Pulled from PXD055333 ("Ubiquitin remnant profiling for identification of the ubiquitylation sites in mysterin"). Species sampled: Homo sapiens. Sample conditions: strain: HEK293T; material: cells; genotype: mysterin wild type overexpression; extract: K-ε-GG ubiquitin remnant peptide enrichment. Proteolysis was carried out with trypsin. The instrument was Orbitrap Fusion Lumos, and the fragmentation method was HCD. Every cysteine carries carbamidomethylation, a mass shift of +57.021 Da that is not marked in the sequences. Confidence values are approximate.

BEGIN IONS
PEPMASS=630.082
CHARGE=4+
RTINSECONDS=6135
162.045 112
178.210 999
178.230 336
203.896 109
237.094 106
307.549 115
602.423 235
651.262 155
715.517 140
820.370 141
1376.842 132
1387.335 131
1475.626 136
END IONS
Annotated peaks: y5 = 602.423, y6 +L = 715.517, b12^2+ = 820.370
Candidate sequences:
1) YSFHDVK[+114.0429]DYIQEYLTLLKK	60%